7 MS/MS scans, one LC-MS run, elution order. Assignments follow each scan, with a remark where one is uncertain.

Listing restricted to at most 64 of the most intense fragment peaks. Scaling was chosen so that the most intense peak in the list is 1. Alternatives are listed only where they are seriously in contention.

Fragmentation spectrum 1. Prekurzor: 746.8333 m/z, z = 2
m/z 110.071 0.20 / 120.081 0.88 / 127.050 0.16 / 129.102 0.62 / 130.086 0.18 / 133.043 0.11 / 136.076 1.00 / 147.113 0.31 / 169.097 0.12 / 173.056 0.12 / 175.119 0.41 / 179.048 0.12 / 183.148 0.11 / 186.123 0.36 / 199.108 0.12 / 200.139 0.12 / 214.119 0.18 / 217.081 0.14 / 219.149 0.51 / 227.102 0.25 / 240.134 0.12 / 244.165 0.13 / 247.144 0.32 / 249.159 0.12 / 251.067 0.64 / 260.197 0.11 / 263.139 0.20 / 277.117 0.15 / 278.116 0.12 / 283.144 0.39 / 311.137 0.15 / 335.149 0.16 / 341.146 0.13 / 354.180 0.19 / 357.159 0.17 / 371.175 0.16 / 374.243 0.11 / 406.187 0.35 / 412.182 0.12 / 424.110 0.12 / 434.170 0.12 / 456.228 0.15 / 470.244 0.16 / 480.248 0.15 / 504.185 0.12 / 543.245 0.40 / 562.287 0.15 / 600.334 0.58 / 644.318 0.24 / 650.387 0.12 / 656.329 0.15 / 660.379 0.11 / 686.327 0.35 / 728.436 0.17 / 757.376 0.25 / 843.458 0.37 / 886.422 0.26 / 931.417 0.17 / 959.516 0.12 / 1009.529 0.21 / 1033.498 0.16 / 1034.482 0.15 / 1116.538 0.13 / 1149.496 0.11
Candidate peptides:
#1 GN(deam)GNNFETLHAC(cam)R selected as M+2 [good, 90%]
Matched peaks: y(1) (175.119), y(2) (335.149), y(3) (406.187), y(4) (543.245), y(5) (656.329), y(6) (757.376), y(7) (886.422), b(2) (173.056), immonium H (110.071), immonium F (120.081), immonium C(cam) (133.043)

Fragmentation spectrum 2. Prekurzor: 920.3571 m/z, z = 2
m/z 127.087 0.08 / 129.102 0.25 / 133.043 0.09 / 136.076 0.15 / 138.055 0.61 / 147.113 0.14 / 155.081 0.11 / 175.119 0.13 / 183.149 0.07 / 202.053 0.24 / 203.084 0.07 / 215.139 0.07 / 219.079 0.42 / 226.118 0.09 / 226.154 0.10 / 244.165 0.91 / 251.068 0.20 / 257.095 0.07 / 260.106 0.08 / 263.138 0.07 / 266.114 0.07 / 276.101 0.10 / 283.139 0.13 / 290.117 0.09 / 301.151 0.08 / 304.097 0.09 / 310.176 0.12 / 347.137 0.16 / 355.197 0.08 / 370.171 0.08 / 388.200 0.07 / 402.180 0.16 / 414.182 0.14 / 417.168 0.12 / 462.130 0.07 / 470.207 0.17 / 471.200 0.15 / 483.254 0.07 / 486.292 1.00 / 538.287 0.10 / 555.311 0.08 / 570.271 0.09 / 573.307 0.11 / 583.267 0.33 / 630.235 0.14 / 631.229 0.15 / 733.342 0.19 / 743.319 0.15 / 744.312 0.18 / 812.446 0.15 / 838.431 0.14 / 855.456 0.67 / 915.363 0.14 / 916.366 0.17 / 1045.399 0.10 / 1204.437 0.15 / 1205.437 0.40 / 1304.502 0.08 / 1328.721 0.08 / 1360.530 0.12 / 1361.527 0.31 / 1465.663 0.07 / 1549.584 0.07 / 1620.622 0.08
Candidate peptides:
#1 AM(ox)AGMGVC(cam)EGDLC(cam)C(cam)YK selected as M+2 [firm, 99%]
Matched peaks: y(1) (147.113), y(2) (310.176), y(3) (470.207), y(4) (630.235), y(5) (743.319), y(7) (915.363), y(9) (1204.437), y(11) (1360.530), b(2) (219.079), b(3) (290.117), b(4) (347.137), y(1)-H2O (129.102), b(2)-CH4SO (155.081), b(3)-CH4SO (226.118), b(4)-CH4SO (283.139), b(5)-CH4SO (414.182), b(6)-CH4SO (471.200), b(7)-CH4SO (570.271), b(10)-CH4SO (916.366), b(13)-CH4SO (1304.502), immonium C(cam) (133.043), immonium Y (136.076), y(9) 13C (1205.437), y(11) 13C (1361.527)

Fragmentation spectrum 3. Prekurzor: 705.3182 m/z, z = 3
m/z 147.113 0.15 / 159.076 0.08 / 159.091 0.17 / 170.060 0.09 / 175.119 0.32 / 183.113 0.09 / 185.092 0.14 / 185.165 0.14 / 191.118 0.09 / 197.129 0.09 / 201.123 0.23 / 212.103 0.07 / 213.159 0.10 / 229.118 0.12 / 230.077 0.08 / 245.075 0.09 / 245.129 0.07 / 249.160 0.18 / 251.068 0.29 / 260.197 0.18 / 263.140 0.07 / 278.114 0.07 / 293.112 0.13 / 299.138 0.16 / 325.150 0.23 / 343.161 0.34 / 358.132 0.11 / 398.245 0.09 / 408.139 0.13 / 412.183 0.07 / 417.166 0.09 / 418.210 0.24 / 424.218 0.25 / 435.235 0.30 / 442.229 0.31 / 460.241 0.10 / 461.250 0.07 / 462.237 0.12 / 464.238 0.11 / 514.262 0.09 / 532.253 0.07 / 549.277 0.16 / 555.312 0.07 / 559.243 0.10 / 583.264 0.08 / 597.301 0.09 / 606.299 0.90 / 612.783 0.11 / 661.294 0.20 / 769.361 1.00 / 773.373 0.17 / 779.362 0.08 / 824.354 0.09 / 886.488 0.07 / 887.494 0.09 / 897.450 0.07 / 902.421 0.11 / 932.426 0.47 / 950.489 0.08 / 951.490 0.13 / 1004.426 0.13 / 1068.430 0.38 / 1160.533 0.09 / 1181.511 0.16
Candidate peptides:
#1 KADQAM(ox)YEDLYYGNPYR selected as M+1 [firm, 99%]
Matched peaks: y(1) (175.119), y(3) (435.235), y(4) (549.277), y(5) (606.299), y(6) (769.361), y(7) (932.426), y(9) (1160.533), b(5) (514.262), b(6) (661.294), b(7) (824.354), b(9) (1068.430), b(10) (1181.511), y(3)-NH3 (418.210), y(4)-NH3 (532.253), b(2)-NH3 (183.113), b(6)-CH4SO (597.301), b(9)-CH4SO (1004.426), internal DL-CO (201.123), internal NP (212.103), internal DL (229.118), internal ED (245.075), internal YE (293.112), internal YED (408.139)

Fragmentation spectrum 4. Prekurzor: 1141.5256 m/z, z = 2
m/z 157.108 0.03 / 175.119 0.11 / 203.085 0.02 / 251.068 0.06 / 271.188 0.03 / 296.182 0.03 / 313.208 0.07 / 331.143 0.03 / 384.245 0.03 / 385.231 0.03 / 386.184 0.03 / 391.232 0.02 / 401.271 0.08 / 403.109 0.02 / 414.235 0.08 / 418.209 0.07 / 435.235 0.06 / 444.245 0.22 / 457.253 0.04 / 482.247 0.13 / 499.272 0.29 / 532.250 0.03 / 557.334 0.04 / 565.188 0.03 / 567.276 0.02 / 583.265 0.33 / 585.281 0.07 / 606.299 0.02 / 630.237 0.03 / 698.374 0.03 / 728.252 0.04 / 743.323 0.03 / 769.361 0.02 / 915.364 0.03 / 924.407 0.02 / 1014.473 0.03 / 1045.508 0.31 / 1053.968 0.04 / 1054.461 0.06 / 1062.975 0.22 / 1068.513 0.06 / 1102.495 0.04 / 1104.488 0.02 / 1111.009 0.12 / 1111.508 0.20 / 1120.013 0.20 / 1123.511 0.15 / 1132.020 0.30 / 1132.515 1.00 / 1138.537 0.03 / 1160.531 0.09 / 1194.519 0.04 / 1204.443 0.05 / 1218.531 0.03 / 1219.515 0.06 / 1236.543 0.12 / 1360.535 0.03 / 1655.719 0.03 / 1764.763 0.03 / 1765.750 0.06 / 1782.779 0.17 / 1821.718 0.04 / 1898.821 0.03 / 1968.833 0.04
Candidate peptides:
#1 RRADQAMYEDLYYGNPYR selected as M+1 [firm, 99%]
Matched peaks: y(1) (175.119), y(3) (435.235), y(5) (606.299), y(6) (769.361), y(8) (1045.508), y(9) (1160.531), y(14) (1782.779), y(16) (1968.833), y(17)++ (1062.975), b(2) (313.208), b(3) (384.245), b(4) (499.272), b(6) (698.374), b(10) (1236.543), b(17)++ (1053.968), y(1)-H2O (157.108), y(3)-NH3 (418.209), y(4)-NH3 (532.250), y(14)-H2O (1764.763), y(14)-NH3 (1765.750), y(17)-NH3++ (1054.461), b(2)-NH3 (296.182), b(4)-NH3 (482.247), b(9)-NH3 (1104.488), b(10)-H2O (1218.531), b(10)-NH3 (1219.515), parent-H2O++ (1132.020), parent-NH3++ (1132.515), internal AM (203.085), internal QAM (331.143)

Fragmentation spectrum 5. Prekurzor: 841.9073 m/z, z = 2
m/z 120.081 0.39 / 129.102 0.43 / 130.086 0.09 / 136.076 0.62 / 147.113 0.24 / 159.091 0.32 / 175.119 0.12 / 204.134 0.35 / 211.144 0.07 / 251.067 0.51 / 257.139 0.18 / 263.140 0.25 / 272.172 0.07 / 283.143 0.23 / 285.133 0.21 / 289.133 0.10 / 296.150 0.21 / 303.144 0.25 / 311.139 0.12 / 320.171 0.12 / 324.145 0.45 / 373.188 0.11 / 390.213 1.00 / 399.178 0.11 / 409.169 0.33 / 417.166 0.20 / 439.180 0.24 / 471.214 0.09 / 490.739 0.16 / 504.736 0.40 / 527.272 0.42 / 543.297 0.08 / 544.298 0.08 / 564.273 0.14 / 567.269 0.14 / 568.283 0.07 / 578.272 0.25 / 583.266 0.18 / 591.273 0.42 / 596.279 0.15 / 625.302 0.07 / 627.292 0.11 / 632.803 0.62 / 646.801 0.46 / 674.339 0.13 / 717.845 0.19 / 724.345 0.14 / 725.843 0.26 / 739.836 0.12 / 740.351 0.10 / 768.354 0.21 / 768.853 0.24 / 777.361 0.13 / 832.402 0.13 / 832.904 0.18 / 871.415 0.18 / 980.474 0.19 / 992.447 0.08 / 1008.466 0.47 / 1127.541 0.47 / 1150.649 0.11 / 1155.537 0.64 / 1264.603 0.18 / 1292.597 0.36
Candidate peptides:
#1 YRFEQFHFHWGK selected as M+1 [firm, 99%]
Matched peaks: y(1) (147.113), y(2) (204.134), y(3) (390.213), y(4) (527.272), y(5) (674.339), b(2) (320.171), b(4) (596.279), b(5) (724.345), b(6) (871.415), b(7) (1008.466), b(7)++ (504.736), b(8) (1155.537), b(8)++ (578.272), b(9) (1292.597), b(9)++ (646.801), b(10)++ (739.836), b(11)++ (768.354), y(1)-H2O (129.102), y(1)-NH3 (130.086), y(3)-NH3 (373.188), b(2)-NH3 (303.144), a(4) (568.283), a(7) (980.474), a(8) (1127.541), a(9) (1264.603), parent-H2O++ (832.402), internal FH-CO (257.139), internal FH (285.133), internal HW-CO (296.150), internal HW (324.145), internal FHW (471.214), immonium F (120.081), immonium Y (136.076), immonium W (159.091), b(11)++ 13C (768.853), parent-H2O++ 13C (832.904)

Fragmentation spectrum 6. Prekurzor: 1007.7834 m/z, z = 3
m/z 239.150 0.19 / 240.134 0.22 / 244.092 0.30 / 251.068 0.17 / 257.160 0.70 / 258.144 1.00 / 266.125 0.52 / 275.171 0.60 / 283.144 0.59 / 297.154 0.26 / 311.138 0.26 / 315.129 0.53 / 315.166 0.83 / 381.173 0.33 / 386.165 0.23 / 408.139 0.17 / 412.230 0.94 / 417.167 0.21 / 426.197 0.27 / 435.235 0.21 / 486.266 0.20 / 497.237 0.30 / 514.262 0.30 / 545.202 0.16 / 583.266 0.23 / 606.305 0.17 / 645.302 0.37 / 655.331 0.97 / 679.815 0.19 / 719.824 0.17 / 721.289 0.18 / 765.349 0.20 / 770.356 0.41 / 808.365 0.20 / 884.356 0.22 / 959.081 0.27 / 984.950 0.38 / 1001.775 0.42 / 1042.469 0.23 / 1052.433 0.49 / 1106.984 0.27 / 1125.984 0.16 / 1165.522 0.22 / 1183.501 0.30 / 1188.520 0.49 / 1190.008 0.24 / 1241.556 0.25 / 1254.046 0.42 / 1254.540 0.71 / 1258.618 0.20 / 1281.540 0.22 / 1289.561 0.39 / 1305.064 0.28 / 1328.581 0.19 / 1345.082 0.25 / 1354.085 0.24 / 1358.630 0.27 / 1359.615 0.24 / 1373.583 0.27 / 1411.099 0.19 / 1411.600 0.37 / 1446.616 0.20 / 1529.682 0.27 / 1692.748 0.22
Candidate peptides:
#1 KADQAMYEDLYYGNPYRGDN(deam)GWHQK selected as M+1 [good, 90%]
Matched peaks: y(2) (275.171), y(3) (412.230), y(5) (655.331), y(6) (770.356), y(11) (1358.630), y(11)++ (679.815), y(13) (1529.682), y(13)++ (765.349), y(14) (1692.748), y(16)++ (984.950), y(17)++ (1042.469), y(18)++ (1106.984), y(19)++ (1188.520), y(20)++ (1254.046), y(21)++ (1289.561), y(23)++ (1411.099), y(24)++ (1446.616), b(3) (315.166), b(5) (514.262), b(6) (645.302), b(7) (808.365), b(9) (1052.433), b(10) (1165.522), b(10)++ (583.266), b(11) (1328.581), b(19)++ (1125.984), b(20)++ (1183.501), b(22)++ (1305.064), b(23)++ (1373.583), y(2)-H2O (257.160), y(2)-NH3 (258.144), y(22)-NH3++ (1345.082), b(3)-H2O (297.154), b(4)-NH3 (426.197), b(5)-NH3 (497.237), a(5) (486.266), parent-NH3+++ (1001.775), internal DQ (244.092), internal HQ (266.125), internal ADQ (315.129), internal ADQA (386.165), internal YED (408.139), y(20)++ 13C (1254.540), y(23)++ 13C (1411.600)

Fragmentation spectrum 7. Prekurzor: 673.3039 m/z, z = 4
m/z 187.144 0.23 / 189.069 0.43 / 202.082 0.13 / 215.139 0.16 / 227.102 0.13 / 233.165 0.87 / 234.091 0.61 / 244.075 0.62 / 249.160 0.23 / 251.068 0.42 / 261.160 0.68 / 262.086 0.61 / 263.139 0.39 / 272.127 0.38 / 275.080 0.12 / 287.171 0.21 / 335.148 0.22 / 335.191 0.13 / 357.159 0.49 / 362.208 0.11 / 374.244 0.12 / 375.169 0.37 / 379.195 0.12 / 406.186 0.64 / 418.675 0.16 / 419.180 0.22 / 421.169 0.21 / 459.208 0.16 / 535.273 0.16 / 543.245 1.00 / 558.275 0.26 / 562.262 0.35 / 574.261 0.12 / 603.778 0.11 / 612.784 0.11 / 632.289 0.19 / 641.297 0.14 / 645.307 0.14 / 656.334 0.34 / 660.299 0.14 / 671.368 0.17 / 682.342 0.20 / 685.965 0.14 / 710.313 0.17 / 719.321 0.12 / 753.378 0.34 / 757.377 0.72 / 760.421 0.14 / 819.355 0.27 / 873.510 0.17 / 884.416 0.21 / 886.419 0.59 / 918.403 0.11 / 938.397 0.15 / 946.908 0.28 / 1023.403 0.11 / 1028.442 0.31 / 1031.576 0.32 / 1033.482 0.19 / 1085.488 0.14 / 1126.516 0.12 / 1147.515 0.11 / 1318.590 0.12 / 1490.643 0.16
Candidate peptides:
#1 C(cam)TLFLYGGC(cam)KGN(deam)GNNFETLHAC(cam)R [fair, 65%]
#2 C(cam)TLFLYGGC(cam)KGNGN(deam)NFETLHAC(cam)R [speculative, 25%]
Matched peaks (best match): y(2) (335.148), y(3) (406.186), y(4) (543.245), y(4)++ (272.127), y(5) (656.334), y(6) (757.377), y(6)++ (379.195), y(7) (886.419), y(8) (1033.482), y(9)++ (574.261), y(11) (1318.590), y(13) (1490.643), y(16)++ (918.403), y(17)++ (946.908), y(18)++ (1028.442), y(18)+++ (685.965), b(2) (262.086), b(3) (375.169), y(17)-NH3++ (938.397), b(2)-H2O (244.075), b(3)-H2O (357.159), a(2) (234.091), internal TL-CO (187.144), internal TL (215.139), internal LF-CO (233.165), internal LF (261.160), internal GGC(cam) (275.080), internal TLF (362.208), internal LFL (374.244)

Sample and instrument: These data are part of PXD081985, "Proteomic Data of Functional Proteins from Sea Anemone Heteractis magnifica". Tissue lysed in urea buffer with protease inhibitors, 10 kDa ultrafiltration, TCEP reduction, iodoacetamide alkylation, acetone precipitation, trypsin digestion, C18 desalting; Easy-nanoLC 1200 with Q Exactive Plus, positive mode, HCD data-dependent acquisition. Conditions of this sample: organism: Heteractis magnifica; material: tentacle tissue. Peptides were generated by digestion with trypsin. Fragmentation method: HCD.